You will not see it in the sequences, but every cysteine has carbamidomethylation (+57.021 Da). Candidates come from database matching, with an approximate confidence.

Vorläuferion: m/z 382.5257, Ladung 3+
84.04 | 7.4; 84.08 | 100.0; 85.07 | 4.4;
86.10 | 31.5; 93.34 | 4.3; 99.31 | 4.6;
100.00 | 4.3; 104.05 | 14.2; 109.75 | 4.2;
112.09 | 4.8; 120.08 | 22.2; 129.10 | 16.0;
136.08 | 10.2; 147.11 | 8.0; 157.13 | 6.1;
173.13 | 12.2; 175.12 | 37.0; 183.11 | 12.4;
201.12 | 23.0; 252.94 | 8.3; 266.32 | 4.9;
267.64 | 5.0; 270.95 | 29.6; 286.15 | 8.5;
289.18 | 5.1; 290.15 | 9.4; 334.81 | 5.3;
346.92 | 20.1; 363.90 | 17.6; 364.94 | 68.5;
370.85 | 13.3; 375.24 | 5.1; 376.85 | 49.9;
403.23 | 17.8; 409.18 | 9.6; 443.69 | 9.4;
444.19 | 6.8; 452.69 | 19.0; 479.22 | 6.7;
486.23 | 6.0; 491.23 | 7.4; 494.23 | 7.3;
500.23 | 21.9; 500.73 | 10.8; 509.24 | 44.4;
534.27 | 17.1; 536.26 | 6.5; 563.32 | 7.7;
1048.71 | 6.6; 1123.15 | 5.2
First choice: KVSDHGLDM(+15.99)K (prob. 0.90)
Chemical formula: C47H80N14O17S; Explained intensity: 40%; Bonds covered: 3 of 9; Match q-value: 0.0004; Protein: YaaT (BATR1942_18770, A0ABM5M3R4); Residues: 92-101; Neutral mass: 1144.555 Da; Residues whose order the peaks leave open: V2-H5, G6-M9
Fragment matches: 84.08 is immonium K-NH3; 86.10 is immonium L/I; 104.05 is immonium M; 129.10 is y1-H2O; 147.11 is y1; 290.15 is y5(2+); 376.85 is prec-NH3(3+); 491.23 is b9-H2O(2+); 500.23 is b9(2+); 500.73 is y9-NH3(2+); 509.24 is y9(2+)

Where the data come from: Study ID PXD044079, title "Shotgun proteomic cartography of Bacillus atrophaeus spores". Organism(s): Bacillus atrophaeus ATCC 9372. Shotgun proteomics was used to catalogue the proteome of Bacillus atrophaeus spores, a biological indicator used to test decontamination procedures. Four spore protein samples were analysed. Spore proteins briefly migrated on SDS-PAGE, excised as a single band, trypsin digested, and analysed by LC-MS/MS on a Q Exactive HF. Recorded for this sample: strain: ATCC 9372; material: spores; extract: SDS-PAGE single band, trypsin digest. Digestion: trypsin. Acquired on Q Exactive HF.